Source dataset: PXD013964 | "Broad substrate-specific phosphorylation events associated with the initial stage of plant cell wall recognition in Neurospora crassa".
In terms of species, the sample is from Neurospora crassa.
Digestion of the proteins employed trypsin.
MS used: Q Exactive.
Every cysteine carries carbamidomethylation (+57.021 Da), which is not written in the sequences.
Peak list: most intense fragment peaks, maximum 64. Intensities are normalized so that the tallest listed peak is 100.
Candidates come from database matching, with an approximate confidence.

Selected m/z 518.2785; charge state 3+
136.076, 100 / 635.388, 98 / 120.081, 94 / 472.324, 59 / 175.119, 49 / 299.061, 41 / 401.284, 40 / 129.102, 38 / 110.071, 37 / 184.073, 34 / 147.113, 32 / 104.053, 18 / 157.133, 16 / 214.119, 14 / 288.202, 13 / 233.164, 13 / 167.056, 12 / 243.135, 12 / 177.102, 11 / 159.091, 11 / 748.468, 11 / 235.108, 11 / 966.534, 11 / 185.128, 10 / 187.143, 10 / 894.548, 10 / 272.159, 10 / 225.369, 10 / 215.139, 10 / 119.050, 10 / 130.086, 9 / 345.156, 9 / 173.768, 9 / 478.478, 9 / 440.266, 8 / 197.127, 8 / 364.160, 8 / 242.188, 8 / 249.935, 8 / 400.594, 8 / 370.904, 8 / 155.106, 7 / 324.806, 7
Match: VNMLESMIYAILR
Chance of being right: 0.99
Could also be: -
Modifications: none
Monoisotopic mass: 1551.8153 Da
Intensity explained: 52%
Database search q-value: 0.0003
Peak annotations:
175.12 → y_1+
288.20 → y_2+
401.28 → y_3+
472.32 → y_4+
635.39 → y_5+
748.47 → y_6+
440.27 → y_7++
966.53 → y_8+
214.12 → b_2+
345.16 → b_3+
157.13 → int(AI-CO)
185.13 → int(AI)
215.14 → int(LE-CO)
235.11 → int(YA)
243.14 → int(LE)
104.05 → imm(M)
136.08 → imm(Y)